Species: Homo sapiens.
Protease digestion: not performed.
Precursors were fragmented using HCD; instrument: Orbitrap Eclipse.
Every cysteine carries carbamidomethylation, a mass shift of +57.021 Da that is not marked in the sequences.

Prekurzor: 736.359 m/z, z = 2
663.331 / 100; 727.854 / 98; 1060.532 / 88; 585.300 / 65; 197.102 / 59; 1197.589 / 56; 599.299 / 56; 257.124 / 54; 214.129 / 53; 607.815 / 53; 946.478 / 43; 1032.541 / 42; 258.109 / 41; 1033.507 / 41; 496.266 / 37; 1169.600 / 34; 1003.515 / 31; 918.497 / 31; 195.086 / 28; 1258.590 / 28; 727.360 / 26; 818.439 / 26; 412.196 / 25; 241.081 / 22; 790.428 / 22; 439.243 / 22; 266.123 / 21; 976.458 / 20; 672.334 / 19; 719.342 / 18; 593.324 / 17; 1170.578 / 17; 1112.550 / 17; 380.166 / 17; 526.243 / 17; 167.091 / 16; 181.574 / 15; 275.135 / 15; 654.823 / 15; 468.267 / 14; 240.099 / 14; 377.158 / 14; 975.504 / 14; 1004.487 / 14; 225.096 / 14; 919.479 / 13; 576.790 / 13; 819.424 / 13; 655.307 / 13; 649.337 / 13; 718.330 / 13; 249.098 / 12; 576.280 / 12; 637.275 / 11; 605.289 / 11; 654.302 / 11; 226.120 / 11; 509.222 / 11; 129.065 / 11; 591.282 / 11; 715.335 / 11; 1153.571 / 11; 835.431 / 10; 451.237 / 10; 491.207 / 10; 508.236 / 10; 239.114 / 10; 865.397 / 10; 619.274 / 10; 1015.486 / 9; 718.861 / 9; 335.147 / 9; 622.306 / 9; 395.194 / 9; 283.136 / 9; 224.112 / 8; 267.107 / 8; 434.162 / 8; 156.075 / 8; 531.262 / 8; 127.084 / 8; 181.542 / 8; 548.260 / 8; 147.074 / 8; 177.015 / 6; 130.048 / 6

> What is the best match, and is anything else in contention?
GRPQGPPQQGGHQQ
Confidence: 0.99

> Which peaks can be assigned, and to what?
147.074 y1, 275.135 y2, 412.196 y3, 526.243 y5, 654.302 y6, 976.458 y9, 1258.590 y12, 214.129 b2, 439.243 b4, 496.266 b5, 593.324 b6, 818.439 b8, 946.478 b9, 1003.515 b10, 1060.532 b11, 1197.589 b12, 599.299 b12^2+, 663.331 b13^2+, 130.048 y1-17, 257.124 y2-18, 258.109 y2-17, 637.275 y6-17, 197.102 b2-17, 576.280 b6-17, 654.823 b13-17^2+, 468.267 a5, 918.497 a9, 1032.541 a11, 1169.600 a12, 727.360 p-18^2+, 727.854 p-17^2+, 226.120 internal-PQ

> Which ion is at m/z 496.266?
The peak at m/z 496.266 belongs to b5, i.e. the first 5 residues (GRPQG), charge 1+.

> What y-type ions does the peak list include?
y1, y2, y3, y5, y6, y9 and y12.

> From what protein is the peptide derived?
Salivary acidic proline-rich phosphoprotein 1/2 (PRH1, P02810), residues 123 to 136.

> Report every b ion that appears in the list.
b2, b4, b5, b6, b8, b9, b10, b11, b12 and b13.